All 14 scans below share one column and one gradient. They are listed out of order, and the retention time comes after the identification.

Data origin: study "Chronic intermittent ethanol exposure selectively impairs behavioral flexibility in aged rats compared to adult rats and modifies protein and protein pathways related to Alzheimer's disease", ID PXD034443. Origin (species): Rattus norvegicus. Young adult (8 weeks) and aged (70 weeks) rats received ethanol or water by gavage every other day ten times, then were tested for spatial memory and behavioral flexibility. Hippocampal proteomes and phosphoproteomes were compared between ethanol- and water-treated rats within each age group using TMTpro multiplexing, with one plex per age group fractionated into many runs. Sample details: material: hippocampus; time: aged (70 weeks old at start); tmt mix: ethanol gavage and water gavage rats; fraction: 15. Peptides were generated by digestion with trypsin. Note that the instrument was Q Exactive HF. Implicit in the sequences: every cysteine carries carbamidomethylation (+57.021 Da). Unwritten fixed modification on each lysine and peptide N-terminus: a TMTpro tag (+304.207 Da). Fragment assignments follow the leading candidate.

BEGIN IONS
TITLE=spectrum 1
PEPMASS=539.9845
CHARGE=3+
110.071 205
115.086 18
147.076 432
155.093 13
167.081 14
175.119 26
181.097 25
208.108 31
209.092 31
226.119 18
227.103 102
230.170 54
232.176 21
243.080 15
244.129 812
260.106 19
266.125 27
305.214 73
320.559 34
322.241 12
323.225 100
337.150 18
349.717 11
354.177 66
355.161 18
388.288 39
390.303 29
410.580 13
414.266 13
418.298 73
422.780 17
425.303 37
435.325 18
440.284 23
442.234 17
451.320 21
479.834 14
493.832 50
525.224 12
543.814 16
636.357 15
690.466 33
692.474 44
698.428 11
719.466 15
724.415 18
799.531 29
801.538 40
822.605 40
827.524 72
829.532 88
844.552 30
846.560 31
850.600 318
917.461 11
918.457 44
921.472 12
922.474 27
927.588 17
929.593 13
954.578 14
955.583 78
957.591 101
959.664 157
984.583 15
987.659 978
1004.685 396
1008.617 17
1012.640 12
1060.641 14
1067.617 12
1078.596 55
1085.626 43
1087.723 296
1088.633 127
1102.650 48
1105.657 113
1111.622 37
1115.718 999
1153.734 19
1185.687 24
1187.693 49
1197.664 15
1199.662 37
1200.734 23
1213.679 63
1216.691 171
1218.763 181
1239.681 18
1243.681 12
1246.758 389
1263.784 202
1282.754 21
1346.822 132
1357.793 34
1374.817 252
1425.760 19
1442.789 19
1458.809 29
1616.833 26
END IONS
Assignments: y1 147.08, y2 244.13, b1 418.30, b2 850.60, b3 987.66, b4 1115.72, b5 1246.76, b6 1374.82, y2-H2O 226.12, y2-NH3 227.10, y3-H2O 354.18, y3-NH3 355.16, b6-NH3 1357.79, a1 390.30, a2 822.61, a3 959.66, a4 1087.72, a5 1218.76, a6 1346.82, int. QM 260.11, int. HQ 266.13, int. HQMQ 525.22, int. KHQ 698.43, immonium H 110.07, cleaved tag 305.21
Assignment: LKHQMQPQ (confidence 99%)
Elution time: 31.1 minutes

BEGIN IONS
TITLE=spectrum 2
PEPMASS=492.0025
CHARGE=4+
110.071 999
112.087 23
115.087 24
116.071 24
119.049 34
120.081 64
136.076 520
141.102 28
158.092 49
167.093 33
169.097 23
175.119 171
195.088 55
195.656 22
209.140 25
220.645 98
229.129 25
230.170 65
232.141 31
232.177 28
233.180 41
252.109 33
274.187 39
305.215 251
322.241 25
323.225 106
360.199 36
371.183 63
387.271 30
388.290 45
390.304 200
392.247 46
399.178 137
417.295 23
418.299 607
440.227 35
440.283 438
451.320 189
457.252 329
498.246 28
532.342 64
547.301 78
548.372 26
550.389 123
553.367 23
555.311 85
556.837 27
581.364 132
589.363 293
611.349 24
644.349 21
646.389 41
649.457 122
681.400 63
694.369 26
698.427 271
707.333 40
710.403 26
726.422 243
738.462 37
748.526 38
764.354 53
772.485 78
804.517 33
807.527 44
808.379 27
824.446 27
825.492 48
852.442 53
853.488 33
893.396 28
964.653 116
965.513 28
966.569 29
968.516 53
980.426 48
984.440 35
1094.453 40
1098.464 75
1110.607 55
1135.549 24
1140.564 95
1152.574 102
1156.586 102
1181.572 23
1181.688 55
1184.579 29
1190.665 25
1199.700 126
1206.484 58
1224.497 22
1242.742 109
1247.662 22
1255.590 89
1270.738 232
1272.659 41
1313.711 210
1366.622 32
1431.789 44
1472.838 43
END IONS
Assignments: y1 175.12, y3 738.46, y4 853.49, y5 968.52, y7 1140.56, y8 1255.59, b1 418.30, b2 581.36, b3 710.40, y1-NH3 158.09, y9-H2O 1366.62, a1 390.30, a2 553.37, immonium R-NH3 112.09, immonium Y 136.08, cleaved tag 305.22
Assignment: IYEDGDDDMKR (confidence 99%)
Elution time: 41.4 minutes

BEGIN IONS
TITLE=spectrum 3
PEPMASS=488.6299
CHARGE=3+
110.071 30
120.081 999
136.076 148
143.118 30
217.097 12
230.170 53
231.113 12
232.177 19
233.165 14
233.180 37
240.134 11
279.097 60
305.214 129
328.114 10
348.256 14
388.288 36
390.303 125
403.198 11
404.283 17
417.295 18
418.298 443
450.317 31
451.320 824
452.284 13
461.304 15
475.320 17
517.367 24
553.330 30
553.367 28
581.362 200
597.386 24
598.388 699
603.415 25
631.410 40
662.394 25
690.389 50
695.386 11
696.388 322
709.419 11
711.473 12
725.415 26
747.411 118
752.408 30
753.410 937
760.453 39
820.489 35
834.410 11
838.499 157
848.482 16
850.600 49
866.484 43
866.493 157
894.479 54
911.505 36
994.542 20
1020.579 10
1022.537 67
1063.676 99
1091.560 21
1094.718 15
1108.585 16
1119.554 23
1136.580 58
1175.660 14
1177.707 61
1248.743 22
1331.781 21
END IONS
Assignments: y1 451.32, y2 598.39, y3 711.47, b1 418.30, b2 581.36, b3 696.39, b4 753.41, b5 866.49, b5-H2O 848.48, a1 390.30, a2 553.37, a4 725.42, a5 838.50, int. YD 279.10, immonium F 120.08, immonium Y 136.08, cleaved tag 305.21
Assignment: LYDGLFK (confidence 99%)
Elution time: 79.1 minutes

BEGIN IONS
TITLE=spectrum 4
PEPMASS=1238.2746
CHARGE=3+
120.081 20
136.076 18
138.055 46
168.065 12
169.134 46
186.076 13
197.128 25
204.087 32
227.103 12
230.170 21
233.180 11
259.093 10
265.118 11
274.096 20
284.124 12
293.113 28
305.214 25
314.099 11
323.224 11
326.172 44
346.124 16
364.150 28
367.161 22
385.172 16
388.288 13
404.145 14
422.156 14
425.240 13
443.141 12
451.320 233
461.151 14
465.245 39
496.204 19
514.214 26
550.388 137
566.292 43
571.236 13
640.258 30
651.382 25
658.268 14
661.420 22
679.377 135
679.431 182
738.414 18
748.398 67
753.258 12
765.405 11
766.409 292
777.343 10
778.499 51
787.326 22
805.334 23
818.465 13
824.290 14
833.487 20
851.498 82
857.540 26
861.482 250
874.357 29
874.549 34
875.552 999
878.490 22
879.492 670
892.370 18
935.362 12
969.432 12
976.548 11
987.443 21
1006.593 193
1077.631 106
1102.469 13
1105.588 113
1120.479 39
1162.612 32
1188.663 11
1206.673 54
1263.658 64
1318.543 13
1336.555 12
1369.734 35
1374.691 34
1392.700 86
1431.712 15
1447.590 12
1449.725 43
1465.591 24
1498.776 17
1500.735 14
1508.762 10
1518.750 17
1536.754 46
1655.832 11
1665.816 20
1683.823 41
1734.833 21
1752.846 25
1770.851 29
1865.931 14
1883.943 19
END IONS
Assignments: y1 451.32, y2 550.39, y3 679.43, y4 778.50, y5 875.55, y6 1006.59, y7 1077.63, y8 1206.67, y9 1369.73, y10 1498.78, b1 465.25, b2 566.29, b3 679.38, b4 766.41, b5 879.49, b6 976.55, b7 1105.59, b8 1162.61, b9 1263.66, b10 1392.70, b11 1449.73, b12 1536.75, b13 1683.82, b14 1770.85, b15 1883.94, y3-H2O 661.42, y5-H2O 857.54, y8-H2O 1188.66, b4-H2O 748.40, b5-H2O 861.48, b10-H2O 1374.69, b11-H2O 1431.71, b12-H2O 1518.75, b13-H2O 1665.82, b14-H2O 1752.85, b15-H2O 1865.93, a3 651.38, a4 738.41, a5 851.50, a12 1508.76, a13 1655.83, int. PV-CO 169.13, int. PV 197.13, int. PE 227.10, int. EE 259.09, int. EY-CO 265.12, int. PEG 284.12, int. EY 293.11, int. PVE 326.17, int. SEE 346.12, int. YEA 364.15, int. PEGT 385.17, int. EEY-H2O 404.15, int. EEY 422.16, int. PVEV 425.24, int. DSEE 461.15, int. PEGTE 514.21, int. PEGTEG 571.24, immonium F 120.08, immonium Y 136.08, cleaved tag 305.21
Assignment: CTLSLPEGTEGSFSIDSEEYEAMPVEVK (confidence 99%)
Elution time: 92.7 minutes

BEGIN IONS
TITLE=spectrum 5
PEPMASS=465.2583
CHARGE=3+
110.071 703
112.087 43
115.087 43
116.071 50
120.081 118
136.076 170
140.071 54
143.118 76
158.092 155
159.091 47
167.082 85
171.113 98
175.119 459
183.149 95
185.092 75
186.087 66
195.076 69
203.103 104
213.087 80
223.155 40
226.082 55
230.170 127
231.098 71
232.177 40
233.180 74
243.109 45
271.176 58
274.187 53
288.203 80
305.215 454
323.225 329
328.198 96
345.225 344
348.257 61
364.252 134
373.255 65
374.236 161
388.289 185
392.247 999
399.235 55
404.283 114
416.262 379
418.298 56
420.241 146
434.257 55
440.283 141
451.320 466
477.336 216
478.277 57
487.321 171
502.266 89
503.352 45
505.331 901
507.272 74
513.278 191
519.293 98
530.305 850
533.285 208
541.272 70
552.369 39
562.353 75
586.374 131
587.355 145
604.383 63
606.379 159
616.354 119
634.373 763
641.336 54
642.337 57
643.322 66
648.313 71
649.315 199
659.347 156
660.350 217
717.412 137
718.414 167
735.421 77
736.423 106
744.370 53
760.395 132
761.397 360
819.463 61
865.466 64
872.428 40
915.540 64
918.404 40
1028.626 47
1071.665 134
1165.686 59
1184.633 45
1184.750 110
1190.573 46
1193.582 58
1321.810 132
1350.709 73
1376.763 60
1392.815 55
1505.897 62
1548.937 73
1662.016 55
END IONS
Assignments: y1 175.12, y2 288.20, y3 345.23, y4 416.26, y5 530.31, y6 659.35, y7 760.40, b1 392.25, b2 505.33, b3 634.37, b4 735.42, y1-NH3 158.09, y2-NH3 271.18, y3-NH3 328.20, y4-NH3 399.24, y5-NH3 513.28, y6-H2O 641.34, b2-H2O 487.32, b4-H2O 717.41, a1 364.25, a2 477.34, a3 606.38, int. GL-CO 143.12, int. GL 171.11, int. NA 186.09, int. ET-CO 203.10, int. ET-H2O 213.09, int. ET 231.10, int. NAG 243.11, immonium R-NH3 112.09, cleaved tag 305.22
Assignment: SLETENAGLR (confidence 99%)
Elution time: 39.1 minutes

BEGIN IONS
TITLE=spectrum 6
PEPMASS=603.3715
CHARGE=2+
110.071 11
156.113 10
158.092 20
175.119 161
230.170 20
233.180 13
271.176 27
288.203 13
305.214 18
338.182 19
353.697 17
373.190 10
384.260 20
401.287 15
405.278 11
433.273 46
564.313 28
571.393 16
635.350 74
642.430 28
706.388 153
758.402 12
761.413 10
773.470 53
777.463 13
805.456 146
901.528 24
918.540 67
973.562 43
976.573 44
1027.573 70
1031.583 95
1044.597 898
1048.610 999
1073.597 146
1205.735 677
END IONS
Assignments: y1 175.12, y2 288.20, y3 401.29, y5 571.39, y6 642.43, y7 773.47, b1 433.27, b2 564.31, b3 635.35, b4 706.39, b5 805.46, b6 918.54, y1-NH3 158.09, y2-NH3 271.18, y3-NH3 384.26, a1 405.28, a5 777.46, p 1205.74, int. MAAV 373.19, cleaved tag 305.21
Assignment: QMAAVLLR (confidence 99%)
Elution time: 64.1 minutes

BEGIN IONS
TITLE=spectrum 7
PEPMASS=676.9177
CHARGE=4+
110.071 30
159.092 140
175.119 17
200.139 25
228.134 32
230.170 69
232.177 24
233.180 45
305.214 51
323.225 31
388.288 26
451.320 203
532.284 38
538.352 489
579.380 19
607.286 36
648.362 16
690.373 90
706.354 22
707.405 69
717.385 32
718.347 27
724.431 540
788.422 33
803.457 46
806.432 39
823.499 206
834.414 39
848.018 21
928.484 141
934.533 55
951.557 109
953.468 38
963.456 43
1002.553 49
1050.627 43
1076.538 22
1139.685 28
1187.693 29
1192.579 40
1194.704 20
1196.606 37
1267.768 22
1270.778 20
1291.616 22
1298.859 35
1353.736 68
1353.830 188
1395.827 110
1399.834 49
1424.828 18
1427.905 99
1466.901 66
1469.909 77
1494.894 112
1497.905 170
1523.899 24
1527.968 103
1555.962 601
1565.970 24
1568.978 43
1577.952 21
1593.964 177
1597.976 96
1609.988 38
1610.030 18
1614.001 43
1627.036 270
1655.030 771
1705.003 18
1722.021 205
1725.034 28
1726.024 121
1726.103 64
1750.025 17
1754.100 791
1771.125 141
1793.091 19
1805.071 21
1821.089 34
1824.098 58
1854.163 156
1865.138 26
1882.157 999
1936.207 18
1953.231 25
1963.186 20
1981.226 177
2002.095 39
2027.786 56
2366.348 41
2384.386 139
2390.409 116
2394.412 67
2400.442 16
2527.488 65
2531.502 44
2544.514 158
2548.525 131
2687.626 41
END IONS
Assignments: y1 451.32, y2 538.35, y3 724.43, y4 823.50, y5 951.56, y6 1050.63, b3 1298.86, b4 1427.91, b5 1555.96, b6 1655.03, b7 1754.10, b8 1882.16, b9 1981.23, y3-NH3 707.41, y5-NH3 934.53, b8-NH3 1865.14, a5 1527.97, a6 1627.04, a7 1726.10, a8 1854.16, a9 1953.23, int. QV-CO 200.14, int. QV 228.13, immonium W 159.09, cleaved tag 305.21
Assignment: KKEEQVVQVWSK (confidence 99%)
Elution time: 52.9 minutes

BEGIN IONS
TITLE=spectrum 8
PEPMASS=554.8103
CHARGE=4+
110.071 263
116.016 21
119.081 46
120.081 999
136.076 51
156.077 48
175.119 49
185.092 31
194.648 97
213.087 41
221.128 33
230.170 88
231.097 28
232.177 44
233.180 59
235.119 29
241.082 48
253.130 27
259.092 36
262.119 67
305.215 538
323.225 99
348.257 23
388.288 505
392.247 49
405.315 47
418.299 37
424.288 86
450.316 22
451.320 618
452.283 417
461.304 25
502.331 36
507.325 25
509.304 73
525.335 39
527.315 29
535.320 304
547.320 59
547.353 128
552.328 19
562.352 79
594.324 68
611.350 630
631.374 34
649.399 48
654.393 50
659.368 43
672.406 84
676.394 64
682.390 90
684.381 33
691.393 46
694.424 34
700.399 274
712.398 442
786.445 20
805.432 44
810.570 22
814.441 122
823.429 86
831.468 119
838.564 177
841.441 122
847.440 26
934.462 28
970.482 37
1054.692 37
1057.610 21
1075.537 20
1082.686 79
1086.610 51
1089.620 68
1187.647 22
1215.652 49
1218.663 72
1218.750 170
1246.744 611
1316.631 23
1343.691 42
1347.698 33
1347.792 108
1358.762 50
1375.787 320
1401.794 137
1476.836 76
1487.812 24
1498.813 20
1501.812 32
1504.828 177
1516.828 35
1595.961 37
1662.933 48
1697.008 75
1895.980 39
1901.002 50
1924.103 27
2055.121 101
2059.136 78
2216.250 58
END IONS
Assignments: y1 451.32, y2 611.35, y3 712.40, y4 841.44, y5 970.48, y7 1516.83, b1 452.28, b3 700.40, b4 814.44, b5 1246.74, b6 1375.79, b7 1504.83, y2-NH3 594.32, y4-H2O 823.43, y7-H2O 1498.81, b2-H2O 535.32, b3-H2O 682.39, b6-NH3 1358.76, b7-NH3 1487.81, a1 424.29, a2 525.34, a3 672.41, a4 786.45, a5 1218.75, a6 1347.79, a7 1476.84, int. ET-H2O 213.09, int. ET 231.10, int. EE-H2O 241.08, int. EE 259.09, int. FN 262.12, int. NK 547.35, int. KE 562.35, int. NKE 676.39, int. KEE 691.39, int. FNK 694.42, int. NKEE 805.43, immonium F 120.08, cleaved tag 305.22
Assignment: FTFNKEETCK (confidence 99%)
Elution time: 54.4 minutes

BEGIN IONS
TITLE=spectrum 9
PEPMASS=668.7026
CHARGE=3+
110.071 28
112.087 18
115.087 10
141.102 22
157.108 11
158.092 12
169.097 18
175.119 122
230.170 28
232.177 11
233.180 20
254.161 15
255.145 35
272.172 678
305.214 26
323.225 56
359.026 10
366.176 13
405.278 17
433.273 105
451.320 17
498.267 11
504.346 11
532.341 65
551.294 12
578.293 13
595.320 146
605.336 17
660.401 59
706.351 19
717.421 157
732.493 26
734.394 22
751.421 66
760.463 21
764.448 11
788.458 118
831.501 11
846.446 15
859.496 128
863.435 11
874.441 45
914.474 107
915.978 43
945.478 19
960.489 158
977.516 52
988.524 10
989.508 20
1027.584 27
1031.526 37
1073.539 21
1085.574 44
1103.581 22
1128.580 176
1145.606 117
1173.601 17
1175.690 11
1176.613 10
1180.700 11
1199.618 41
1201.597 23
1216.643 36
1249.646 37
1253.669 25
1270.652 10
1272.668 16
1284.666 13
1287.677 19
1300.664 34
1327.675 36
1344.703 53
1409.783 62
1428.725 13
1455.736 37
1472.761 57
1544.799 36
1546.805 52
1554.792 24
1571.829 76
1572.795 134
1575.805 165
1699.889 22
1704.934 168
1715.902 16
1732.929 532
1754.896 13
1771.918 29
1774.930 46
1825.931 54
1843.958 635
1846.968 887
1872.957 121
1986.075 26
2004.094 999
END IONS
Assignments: y1 175.12, y2 272.17, y4 498.27, y5 595.32, y6 751.42, y8 977.52, y10 1145.61, y11 1216.64, y12 1287.68, y13 1344.70, y14 1472.76, y15 1571.83, b1 433.27, b2 532.34, b3 660.40, b4 717.42, b5 788.46, b6 859.50, b8 1027.58, b11 1409.78, b14 1732.93, y1-H2O 157.11, y1-NH3 158.09, y2-H2O 254.16, y2-NH3 255.15, y5-NH3 578.29, y6-NH3 734.39, y7-NH3 863.44, y8-NH3 960.49, y9-NH3 1031.53, y10-NH3 1128.58, y11-NH3 1199.62, y12-NH3 1270.65, y13-NH3 1327.68, y14-NH3 1455.74, y15-NH3 1554.79, b14-NH3 1715.90, a1 405.28, a2 504.35, a5 760.46, a6 831.50, a14 1704.93, p 2004.09, int. AP-CO 141.10, int. AP 169.10, int. PAPER 551.29, int. PERPPE 706.35, immonium R-NH3 112.09, cleaved tag 305.21
Assignment: QVQGAAPAPERPPEPR (confidence 99%)
Elution time: 31.0 minutes

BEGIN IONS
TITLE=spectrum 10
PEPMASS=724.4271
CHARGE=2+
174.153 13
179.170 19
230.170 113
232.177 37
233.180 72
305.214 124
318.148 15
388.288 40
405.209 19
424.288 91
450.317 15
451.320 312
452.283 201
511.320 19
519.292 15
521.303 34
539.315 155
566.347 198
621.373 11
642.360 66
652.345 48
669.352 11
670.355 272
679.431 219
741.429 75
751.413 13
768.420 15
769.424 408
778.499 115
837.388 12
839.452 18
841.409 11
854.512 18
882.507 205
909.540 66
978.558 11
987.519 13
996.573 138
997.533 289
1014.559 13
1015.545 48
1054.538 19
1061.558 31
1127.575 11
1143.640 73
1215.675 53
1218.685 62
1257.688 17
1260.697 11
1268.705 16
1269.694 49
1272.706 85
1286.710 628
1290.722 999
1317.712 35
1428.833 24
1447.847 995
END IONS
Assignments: y1 451.32, y2 566.35, y3 679.43, y4 778.50, y5 909.54, y6 996.57, b1 452.28, b2 539.32, b3 670.36, b4 769.42, b5 882.51, b6 997.53, y6-H2O 978.56, b2-H2O 521.30, b3-H2O 652.35, b4-H2O 751.41, a1 424.29, a2 511.32, a3 642.36, a4 741.43, a5 854.51, p 1447.85, int. SMV 318.15, cleaved tag 305.21
Assignment: FSMVIDK (confidence 99%)
Elution time: 73.6 minutes

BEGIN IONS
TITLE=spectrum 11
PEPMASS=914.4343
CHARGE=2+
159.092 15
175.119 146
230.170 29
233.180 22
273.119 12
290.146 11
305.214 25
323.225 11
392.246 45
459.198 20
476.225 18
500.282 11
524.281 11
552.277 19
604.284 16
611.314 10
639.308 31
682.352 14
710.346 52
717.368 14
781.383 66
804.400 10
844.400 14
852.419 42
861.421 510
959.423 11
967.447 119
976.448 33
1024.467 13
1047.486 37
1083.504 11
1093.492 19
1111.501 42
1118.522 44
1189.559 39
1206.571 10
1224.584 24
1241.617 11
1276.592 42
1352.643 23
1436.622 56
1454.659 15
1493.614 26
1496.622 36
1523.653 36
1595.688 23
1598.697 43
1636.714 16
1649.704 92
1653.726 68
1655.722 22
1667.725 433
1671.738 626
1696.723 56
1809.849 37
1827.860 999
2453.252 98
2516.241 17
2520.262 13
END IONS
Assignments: y1 175.12, y2 290.15, y3 476.23, y4 604.28, y5 717.37, y6 804.40, y7 861.42, y8 976.45, y9 1047.49, y10 1118.52, y11 1189.56, y12 1276.59, y13 1436.62, b1 392.25, b2 552.28, b3 639.31, b4 710.35, b5 781.38, b6 852.42, b7 967.45, b8 1024.47, b9 1111.50, b10 1224.58, b11 1352.64, y2-NH3 273.12, y3-NH3 459.20, y7-NH3 844.40, y8-NH3 959.42, b9-H2O 1093.49, b10-H2O 1206.57, b13-NH3 1636.71, a2 524.28, a3 611.31, a4 682.35, a9 1083.50, p 1827.86, immonium W 159.09, cleaved tag 305.21
Assignment: SCSAAADGSLQWDR (confidence 99%)
Elution time: 47.0 minutes

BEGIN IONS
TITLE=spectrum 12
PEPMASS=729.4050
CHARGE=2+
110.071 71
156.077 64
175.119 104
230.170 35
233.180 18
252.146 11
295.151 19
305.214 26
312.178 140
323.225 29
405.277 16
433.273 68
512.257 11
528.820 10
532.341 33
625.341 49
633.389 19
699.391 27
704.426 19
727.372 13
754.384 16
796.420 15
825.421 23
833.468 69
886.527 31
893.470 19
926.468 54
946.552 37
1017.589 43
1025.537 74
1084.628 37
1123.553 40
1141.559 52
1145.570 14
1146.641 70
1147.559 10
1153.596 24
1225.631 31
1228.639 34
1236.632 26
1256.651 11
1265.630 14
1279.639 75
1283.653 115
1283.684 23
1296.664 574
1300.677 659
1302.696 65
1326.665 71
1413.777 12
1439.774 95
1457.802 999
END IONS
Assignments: y1 175.12, y2 312.18, y4 512.26, y5 625.34, y6 754.38, y7 825.42, y8 926.47, y9 1025.54, b1 433.27, b2 532.34, b3 633.39, b4 704.43, b5 833.47, b6 946.55, b7 1017.59, b8 1146.64, b9 1283.68, y2-NH3 295.15, a1 405.28, p 1457.80, immonium H 110.07, cleaved tag 305.21
Assignment: QVTAELAEHR (confidence 99%)
Elution time: 33.1 minutes

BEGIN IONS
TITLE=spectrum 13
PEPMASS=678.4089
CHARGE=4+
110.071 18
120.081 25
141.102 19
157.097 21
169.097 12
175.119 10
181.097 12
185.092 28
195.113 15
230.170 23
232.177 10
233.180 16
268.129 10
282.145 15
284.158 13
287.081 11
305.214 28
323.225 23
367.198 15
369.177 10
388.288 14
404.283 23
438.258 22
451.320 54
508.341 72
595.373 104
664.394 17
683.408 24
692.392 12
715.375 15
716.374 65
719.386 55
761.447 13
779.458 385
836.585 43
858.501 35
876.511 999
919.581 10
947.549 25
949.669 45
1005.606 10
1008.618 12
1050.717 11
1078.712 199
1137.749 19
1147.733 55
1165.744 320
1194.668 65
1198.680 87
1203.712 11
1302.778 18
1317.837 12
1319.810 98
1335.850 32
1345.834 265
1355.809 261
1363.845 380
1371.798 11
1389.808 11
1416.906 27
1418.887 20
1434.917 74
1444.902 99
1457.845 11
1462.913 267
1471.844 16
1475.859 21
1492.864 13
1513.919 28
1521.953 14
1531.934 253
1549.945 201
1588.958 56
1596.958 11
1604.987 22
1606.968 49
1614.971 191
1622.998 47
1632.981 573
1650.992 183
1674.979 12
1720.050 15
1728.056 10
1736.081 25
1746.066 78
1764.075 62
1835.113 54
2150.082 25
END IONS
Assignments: y1 451.32, y2 508.34, y3 595.37, y5 779.46, y6 876.51, y7 947.55, b1 404.28, b2 836.59, b3 949.67, b4 1078.71, b5 1165.74, b7 1363.85, b8 1462.91, b9 1549.95, b10 1650.99, b11 1764.08, b12 1835.11, y4-H2O 664.39, y5-H2O 761.45, y6-H2O 858.50, b5-H2O 1147.73, b7-H2O 1345.83, b8-H2O 1444.90, b9-H2O 1531.93, b10-H2O 1632.98, b11-H2O 1746.07, a4 1050.72, a5 1137.75, a7 1335.85, a8 1434.92, a9 1521.95, a10 1623.00, a11 1736.08, p^2 1355.81, int. AP-CO 141.10, int. SP-CO 157.10, int. AP 169.10, int. SP 185.09, int. PP 195.11, int. PPS 282.15, int. PPSS 369.18, cleaved tag 305.21
Assignment: VKLESPTVSTLAPPSSGK (confidence 99%)
Elution time: 65.0 minutes

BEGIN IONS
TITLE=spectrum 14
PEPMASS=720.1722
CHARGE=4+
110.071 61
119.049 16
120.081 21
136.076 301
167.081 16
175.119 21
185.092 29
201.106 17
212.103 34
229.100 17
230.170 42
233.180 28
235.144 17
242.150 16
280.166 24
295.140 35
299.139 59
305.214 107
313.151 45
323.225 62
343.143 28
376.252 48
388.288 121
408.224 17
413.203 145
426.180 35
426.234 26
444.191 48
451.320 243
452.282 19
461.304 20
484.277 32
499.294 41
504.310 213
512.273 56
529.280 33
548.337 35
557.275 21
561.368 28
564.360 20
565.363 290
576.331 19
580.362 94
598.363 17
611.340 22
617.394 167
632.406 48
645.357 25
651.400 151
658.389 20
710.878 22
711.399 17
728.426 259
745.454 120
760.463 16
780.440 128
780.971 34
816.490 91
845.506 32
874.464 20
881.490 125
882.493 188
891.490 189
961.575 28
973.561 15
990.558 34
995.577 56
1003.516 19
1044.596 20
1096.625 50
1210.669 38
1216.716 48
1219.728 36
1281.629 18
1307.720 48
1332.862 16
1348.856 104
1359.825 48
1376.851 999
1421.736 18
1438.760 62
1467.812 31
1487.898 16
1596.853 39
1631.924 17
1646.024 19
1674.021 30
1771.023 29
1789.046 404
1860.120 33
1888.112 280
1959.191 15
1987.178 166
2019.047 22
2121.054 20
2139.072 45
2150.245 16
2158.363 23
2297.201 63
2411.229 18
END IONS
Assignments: y1 451.32, y2 565.36, y3 728.43, y4 891.49, y5 990.56, b1 376.25, b2 504.31, b3 617.39, b4 745.45, b5 816.49, b7 1376.85, b9^2 780.97, b10 1674.02, b11 1789.05, b12 1888.11, b13 1987.18, b14 2150.25, y2-NH3 548.34, y3-NH3 711.40, y4-NH3 874.46, b7-NH3 1359.83, b11-H2O 1771.02, a7 1348.86, a10 1646.02, a12 1860.12, a13 1959.19, int. PS-H2O 167.08, int. PS 185.09, int. QI 242.15, int. PSID 413.20, int. PSIDV 512.27, int. QK 561.37, int. PSIDVV 611.34, int. AQK 632.41, int. QAQK 760.46, immonium Y 136.08, cleaved tag 305.21
Assignment: AQIQAQKPSIDVVYYNK (confidence 99%)
Elution time: 66.6 minutes